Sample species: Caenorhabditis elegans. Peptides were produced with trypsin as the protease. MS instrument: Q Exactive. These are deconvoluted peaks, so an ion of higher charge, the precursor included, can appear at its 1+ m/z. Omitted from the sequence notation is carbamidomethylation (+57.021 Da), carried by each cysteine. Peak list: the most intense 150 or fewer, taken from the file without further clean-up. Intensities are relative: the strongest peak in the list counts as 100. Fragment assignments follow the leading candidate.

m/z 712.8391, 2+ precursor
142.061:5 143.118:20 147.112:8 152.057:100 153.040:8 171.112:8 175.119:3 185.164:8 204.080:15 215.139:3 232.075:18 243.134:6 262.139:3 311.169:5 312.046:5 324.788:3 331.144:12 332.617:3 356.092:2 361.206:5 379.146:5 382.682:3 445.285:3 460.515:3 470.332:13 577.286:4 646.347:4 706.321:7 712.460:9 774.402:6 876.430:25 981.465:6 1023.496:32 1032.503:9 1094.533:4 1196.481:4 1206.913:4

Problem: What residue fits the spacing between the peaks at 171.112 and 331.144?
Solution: The observed gap, 160.032, agrees with the residue mass of cysteine (C) with carbamidomethylation, 160.031.

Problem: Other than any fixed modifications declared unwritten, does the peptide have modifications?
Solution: No reportable modification.

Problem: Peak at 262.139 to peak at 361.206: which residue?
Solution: The residue matching the gap of 99.067 is valine (V), residue mass 99.068.

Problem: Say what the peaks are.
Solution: {"1023.496": "y9", "876.430": "y8", "143.118": "a2", "331.144": "b3", "171.112": "b2", "147.112": "y1", "706.321": "y6", "361.206": "y3", "1094.533": "y10", "577.286": "y5", "262.139": "y2"}

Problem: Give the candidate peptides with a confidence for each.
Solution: AVCAFGIESEVDK
How sure: 0.99
Runners-up: none found

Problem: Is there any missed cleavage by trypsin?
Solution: Count: 0.

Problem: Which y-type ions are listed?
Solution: y1, y2, y3, y5, y6, y8, y9 and y10.

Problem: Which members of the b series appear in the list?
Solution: b2 and b3.

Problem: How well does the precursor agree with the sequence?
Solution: The m/z should be 712.8399 in theory, so the error is -1.2 ppm.